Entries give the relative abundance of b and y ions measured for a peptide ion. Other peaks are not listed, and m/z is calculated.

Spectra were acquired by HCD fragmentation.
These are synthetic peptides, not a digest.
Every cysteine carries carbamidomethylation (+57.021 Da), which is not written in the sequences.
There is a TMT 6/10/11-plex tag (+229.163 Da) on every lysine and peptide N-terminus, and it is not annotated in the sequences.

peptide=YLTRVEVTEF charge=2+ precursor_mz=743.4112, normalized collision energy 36
> 166.086 21 y1
> 295.129 3 y2
> 393.234 42 b1
> 396.177 5 y3
> 431.771 2 b5²⁺
> 496.292 100 b6²⁺
> 506.318 41 b2
> 545.827 17 b7²⁺
> 596.350 38 b8²⁺
> 607.365 26 b3
> 660.872 87 b9²⁺
> 763.466 7 b4
> 879.457 9 y7
> 980.505 21 y8
> 991.577 33 b6
> 1090.646 12 b7
> 1093.589 48 y9
> 1191.693 8 b8
> 1320.736 5 b9

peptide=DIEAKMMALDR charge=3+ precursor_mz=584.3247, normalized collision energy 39
> 175.119 100 y1
> 290.146 4 y2
> 345.197 29 b1
> 403.230 3 y3
> 458.281 7 b2
> 474.267 5 y4
> 508.313 25 b5²⁺
> 547.307 3 y7²⁺
> 573.833 27 b6²⁺
> 582.825 15 y8²⁺
> 587.324 13 b3
> 605.308 5 y5
> 639.354 23 b7²⁺
> 647.346 7 y9²⁺
> 658.361 4 b4
> 674.872 25 b8²⁺
> 703.888 21 y10²⁺
> 731.414 6 b9²⁺
> 736.348 5 y6
> 788.928 34 b10²⁺

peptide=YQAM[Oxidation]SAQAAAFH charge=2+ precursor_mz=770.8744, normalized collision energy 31
> 156.077 100 y1
> 303.145 42 y2
> 374.182 17 y3
> 393.234 7 b1
> 445.219 8 y4
> 516.257 5 y5
> 521.292 8 b2
> 592.329 8 b3
> 644.315 1 y6
> 715.352 2 y7
> 739.365 63 b4
> 802.384 1 y8
> 826.397 4 b5
> 897.434 8 b6
> 1025.492 6 b7
> 1096.529 6 b8
> 1167.567 8 b9
> 1238.604 11 b10
> 1385.672 6 b11

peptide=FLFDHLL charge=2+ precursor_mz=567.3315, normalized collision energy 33
> 245.186 8 y2
> 377.239 3 b1
> 382.245 4 y3
> 445.242 100 b5²⁺
> 490.323 6 b2
> 501.784 19 b6²⁺
> 637.391 5 b3
> 752.418 93 b4
> 889.477 19 b5

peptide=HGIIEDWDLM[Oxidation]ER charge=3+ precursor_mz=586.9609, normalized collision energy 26
> 175.119 5 y1
> 212.629 2 b2²⁺
> 269.171 19 b3²⁺
> 282.644 2 y4²⁺
> 304.162 6 y2
> 325.713 24 b4²⁺
> 340.158 1 y5²⁺
> 367.229 6 b1
> 390.234 28 b5²⁺
> 424.251 21 b2
> 433.197 8 y6²⁺
> 447.748 49 b6²⁺
> 451.197 16 y3
> 490.711 2 y7²⁺
> 537.335 100 b3
> 540.787 8 b7²⁺
> 564.281 26 y4
> 598.301 19 b8²⁺
> 611.774 2 y9²⁺
> 650.419 29 b4
> 654.843 3 b9²⁺
> 679.308 54 y5
> 779.461 15 b5
> 865.387 26 y6
> 894.488 34 b6
> 980.414 34 y7
> 1109.457 25 y8
> 1195.594 2 b8
> 1222.541 3 y9